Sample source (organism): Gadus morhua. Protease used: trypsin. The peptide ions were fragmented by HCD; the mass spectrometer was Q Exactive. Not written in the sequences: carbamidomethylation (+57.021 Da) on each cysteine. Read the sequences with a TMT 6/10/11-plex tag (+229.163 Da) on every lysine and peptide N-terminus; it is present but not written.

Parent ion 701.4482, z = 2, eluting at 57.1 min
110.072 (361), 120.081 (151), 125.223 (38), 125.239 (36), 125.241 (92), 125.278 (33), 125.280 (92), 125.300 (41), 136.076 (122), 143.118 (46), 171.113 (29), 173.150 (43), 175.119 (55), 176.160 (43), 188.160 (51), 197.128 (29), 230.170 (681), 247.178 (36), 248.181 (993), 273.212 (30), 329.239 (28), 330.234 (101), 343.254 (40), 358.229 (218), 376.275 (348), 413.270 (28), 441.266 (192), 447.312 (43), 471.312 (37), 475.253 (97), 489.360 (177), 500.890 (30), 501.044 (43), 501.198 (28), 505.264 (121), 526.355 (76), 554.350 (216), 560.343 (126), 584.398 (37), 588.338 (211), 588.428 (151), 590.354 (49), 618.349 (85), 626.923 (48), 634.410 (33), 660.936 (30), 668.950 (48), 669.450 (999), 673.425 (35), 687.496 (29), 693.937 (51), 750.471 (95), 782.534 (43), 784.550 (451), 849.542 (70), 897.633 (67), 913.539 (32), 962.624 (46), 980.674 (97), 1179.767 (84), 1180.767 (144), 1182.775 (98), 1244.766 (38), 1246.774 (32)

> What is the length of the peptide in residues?
Number of residues: 8.

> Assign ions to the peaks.
intact tag: 230.170
a1: 330.234
b1: 358.229
y1: 376.275
b2-CH4SO: 441.266
y2: 489.360
b2: 505.264
b3-CH4SO: 554.350
y3: 588.428
a3: 590.354
b3: 618.349
precursor-CH4SO++: 669.450
y4: 687.496
b5-CH4SO: 750.471
y5: 784.550
b6-CH4SO: 849.542
y6: 897.633
b6: 913.539
b7-CH4SO: 962.624
y7-CH4SO: 980.674

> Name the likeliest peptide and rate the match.
#1 QM[+15.9949]LPVVLK, firm

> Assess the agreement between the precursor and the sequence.
The mass error is -0.9 ppm, as the calculated m/z is 701.4488.